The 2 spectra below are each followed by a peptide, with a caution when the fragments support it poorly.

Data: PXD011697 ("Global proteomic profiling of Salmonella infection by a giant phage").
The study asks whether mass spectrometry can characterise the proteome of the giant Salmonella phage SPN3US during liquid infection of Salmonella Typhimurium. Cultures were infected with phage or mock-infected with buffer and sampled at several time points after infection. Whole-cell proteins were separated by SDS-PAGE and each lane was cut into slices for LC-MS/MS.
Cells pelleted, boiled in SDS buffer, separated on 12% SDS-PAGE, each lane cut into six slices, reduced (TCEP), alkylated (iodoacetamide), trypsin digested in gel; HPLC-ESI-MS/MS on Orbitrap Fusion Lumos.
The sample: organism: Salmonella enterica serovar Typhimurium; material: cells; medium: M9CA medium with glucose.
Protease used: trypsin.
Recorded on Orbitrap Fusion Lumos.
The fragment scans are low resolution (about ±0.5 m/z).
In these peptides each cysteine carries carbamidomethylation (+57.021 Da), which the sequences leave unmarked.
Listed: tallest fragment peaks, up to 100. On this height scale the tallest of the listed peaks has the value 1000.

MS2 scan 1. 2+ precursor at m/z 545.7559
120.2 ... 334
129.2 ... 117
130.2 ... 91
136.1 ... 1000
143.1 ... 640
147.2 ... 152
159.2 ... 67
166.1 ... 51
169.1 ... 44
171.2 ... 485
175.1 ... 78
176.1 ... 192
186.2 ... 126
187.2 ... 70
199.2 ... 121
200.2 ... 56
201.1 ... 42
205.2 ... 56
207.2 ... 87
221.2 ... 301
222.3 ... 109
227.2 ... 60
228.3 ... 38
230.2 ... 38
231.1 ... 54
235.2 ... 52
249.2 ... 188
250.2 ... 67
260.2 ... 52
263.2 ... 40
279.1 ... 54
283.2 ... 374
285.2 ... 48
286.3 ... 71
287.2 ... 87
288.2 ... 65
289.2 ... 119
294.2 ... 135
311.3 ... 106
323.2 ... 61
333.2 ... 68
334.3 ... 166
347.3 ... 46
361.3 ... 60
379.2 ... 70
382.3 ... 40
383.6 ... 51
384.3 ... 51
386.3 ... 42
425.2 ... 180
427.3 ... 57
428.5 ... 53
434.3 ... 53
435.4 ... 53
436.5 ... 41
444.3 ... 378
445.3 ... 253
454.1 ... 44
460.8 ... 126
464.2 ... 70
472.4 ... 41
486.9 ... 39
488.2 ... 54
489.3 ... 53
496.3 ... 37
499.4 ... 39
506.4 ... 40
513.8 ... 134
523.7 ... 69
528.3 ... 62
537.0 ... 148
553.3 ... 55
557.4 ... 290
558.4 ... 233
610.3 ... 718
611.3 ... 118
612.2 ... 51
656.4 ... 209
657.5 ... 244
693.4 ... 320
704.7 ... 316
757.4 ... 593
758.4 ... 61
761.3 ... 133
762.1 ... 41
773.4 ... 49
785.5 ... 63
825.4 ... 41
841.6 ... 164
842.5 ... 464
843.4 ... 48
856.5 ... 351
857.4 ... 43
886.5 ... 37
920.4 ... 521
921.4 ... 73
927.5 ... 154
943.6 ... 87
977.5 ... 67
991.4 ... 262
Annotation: 120.2: Imm-F | 129.2: y1-H2O | 136.1: Imm-Y | 143.1: a2 | 147.2: y1 | 171.2: b2 | 294.2: y2 | 334.3: b3 | 379.2: y6^2 | 425.2: y3 | 460.8: y7^2 | 537.0: parent-H2O^2 | 553.3: y4 | 610.3: y5 | 611.3: y5 13C | 757.4: y6 | 758.4: y6 13C | 920.4: y7 | 921.4: y7 13C | 927.5: b8-NH3 | 991.4: y8
Ranked matches:
#1 VAYFGQMM[Oxidation]K 75%
#2 VAYFGQM[Oxidation]MK 20%
These differ only in where the modification sits.

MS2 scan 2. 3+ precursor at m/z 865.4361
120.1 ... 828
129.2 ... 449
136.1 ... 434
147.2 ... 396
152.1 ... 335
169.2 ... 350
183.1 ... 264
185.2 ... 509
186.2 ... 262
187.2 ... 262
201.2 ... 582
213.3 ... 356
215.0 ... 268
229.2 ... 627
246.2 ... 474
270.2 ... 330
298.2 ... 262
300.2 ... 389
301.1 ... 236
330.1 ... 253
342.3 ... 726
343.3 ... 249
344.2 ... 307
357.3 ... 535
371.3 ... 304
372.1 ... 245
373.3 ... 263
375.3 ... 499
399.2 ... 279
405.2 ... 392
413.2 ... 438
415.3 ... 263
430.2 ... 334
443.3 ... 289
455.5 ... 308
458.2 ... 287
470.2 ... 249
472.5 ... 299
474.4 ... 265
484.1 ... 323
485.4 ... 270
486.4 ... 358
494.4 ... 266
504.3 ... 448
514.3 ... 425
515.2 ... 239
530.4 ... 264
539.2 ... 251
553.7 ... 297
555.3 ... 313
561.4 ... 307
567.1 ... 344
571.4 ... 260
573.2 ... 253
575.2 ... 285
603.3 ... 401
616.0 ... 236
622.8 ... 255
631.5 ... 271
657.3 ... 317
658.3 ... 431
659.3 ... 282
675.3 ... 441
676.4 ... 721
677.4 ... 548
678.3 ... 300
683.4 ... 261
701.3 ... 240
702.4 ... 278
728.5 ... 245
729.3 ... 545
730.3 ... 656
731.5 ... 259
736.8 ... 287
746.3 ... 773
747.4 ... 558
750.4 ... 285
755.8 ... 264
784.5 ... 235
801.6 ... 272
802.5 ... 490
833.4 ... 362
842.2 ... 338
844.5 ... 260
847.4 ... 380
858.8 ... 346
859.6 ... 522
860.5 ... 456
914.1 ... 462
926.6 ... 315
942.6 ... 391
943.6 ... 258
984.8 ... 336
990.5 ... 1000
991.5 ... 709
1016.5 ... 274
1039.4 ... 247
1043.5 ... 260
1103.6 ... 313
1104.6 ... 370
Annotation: 120.1: Imm-F | 147.2: y1 | 201.2: a2 | 229.2: b2 | 246.2: y2 | 342.3: b3 | 375.3: y3 | 413.2: b4 | 504.3: y4 | 514.3: b5 | 561.4: y5 | 571.4: b6 | 675.3: y6 | 746.3: y7
Ranked matches:
#1 LDIATGETVEFAEVLM[Oxidation]IANGEEVK 70%
#2 LDIATGETIEFAEVLM[Oxidation]VANGEEVK 15%
More than one peptide fits the precursor and some of the fragments.